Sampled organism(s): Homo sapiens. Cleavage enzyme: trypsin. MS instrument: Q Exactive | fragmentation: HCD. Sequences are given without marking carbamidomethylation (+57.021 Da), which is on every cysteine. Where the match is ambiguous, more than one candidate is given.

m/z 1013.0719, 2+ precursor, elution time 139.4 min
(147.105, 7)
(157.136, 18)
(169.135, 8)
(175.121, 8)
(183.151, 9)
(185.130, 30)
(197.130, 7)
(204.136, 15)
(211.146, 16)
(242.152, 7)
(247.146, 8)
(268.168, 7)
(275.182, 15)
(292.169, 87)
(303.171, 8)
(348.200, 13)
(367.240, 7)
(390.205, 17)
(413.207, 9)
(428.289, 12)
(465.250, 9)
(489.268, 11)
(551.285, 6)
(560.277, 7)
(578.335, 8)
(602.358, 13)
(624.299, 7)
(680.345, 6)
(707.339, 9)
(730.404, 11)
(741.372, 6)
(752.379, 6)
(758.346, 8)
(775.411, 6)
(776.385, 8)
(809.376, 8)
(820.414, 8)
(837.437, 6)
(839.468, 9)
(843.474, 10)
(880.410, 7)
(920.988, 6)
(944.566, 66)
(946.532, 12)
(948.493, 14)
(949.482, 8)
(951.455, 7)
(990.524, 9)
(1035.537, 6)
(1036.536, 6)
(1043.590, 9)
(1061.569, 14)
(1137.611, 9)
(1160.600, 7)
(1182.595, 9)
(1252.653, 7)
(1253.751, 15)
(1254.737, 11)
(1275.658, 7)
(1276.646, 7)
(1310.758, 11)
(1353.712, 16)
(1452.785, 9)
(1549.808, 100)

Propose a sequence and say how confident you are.
AIYKPVTDFFLQLVDAGK (confident, 99%)

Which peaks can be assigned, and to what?
157.136 -> a2, 185.130 -> b2, 204.136 -> y2, 390.205 -> y4, 413.207 -> PVTD internal, 489.268 -> y5, 602.358 -> y6, 707.339 -> PVTDFF internal, 730.404 -> y7, 775.411 -> y14 2+, 839.468 -> y15 2+, 920.988 -> y16 2+, 1035.537 -> b9, 1036.536 -> b9 isotope, 1137.611 -> y10, 1252.653 -> y11, 1353.712 -> y12, 1452.785 -> y13, 1549.808 -> y14

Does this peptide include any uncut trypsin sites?
Missed cleavages: none.

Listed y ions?
y2, y4, y5, y6, y7, y10, y11, y12, y13, y14, y15 and y16.